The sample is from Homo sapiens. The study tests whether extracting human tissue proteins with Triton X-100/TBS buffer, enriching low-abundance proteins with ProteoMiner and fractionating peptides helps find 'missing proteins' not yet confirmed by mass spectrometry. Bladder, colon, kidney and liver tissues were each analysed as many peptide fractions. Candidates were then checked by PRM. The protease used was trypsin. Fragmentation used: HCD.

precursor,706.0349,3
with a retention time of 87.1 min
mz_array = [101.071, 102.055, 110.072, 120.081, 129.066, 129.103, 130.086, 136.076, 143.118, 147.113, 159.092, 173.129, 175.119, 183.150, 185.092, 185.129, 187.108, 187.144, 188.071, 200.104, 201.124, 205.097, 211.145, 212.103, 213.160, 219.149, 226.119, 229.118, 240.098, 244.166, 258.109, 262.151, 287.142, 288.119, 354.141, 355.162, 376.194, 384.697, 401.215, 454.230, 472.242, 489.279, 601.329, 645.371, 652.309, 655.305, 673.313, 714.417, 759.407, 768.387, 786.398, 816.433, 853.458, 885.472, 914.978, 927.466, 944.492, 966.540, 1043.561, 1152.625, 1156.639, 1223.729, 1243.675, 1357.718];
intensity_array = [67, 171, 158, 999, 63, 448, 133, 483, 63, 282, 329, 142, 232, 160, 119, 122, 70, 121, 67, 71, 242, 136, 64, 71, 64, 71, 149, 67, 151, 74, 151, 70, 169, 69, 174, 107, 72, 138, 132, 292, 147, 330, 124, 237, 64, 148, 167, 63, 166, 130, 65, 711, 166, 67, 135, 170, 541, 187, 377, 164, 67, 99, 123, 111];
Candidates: {"[Carbamyl]-MLPSTSVNSLVQGNGVLNSR": "99%"}
Elemental formula: C87H150N28O31S
Monoisotopic mass: 2115.0743 Da
Backbone bonds with an ion: 13 of 19
Taxon: Homo sapiens
Precursor neutral mass: 2115.083 Da
Assigned peaks:
  101.071 immonium Q
  175.119 y1
  262.151 y2
  376.194 y3
  472.242 int(PSTSV)
  489.279 y4
  645.371 y6
  759.407 y7
  816.433 y8
  914.978 y18^2
  927.466 y9-NH3
  944.492 y9
  1043.561 y10
  1156.639 y11
  1243.675 y12
  1357.718 y13